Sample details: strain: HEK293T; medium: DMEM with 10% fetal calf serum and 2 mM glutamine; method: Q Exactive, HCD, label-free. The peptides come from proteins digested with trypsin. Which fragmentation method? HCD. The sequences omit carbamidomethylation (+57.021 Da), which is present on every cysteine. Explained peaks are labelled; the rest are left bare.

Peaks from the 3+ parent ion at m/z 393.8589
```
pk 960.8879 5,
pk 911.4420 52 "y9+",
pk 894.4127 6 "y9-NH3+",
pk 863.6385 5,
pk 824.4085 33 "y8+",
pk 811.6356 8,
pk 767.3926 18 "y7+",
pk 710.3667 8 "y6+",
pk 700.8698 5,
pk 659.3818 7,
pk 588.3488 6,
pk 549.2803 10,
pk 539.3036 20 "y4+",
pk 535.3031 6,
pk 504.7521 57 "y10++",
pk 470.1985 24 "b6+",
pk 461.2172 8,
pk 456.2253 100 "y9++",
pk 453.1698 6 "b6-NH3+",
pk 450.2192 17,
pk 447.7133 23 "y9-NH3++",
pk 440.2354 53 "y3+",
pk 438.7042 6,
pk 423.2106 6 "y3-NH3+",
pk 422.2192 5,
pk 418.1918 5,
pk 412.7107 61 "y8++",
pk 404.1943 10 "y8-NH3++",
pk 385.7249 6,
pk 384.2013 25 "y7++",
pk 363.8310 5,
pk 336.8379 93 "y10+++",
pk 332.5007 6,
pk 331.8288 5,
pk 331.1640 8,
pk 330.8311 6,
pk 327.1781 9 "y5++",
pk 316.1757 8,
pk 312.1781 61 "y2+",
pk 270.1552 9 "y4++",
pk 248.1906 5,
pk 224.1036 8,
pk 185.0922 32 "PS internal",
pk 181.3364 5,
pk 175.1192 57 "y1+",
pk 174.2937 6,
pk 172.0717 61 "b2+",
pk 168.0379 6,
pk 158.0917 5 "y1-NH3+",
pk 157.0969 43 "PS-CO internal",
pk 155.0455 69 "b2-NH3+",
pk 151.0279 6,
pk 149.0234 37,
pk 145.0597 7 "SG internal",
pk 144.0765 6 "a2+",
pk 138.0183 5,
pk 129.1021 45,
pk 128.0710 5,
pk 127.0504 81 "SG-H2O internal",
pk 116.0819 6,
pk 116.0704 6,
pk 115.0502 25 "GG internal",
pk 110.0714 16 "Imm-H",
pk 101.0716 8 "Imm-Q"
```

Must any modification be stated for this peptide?
No modification to report.

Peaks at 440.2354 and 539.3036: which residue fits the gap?
The gap amounts to 99.0682; the matching residue is valine (V) at residue mass 99.0684.

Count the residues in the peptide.
Peptide length = 12 residues.

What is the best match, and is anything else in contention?
GNPSGGGNVQHR
ID confidence: 99%
Other candidates: none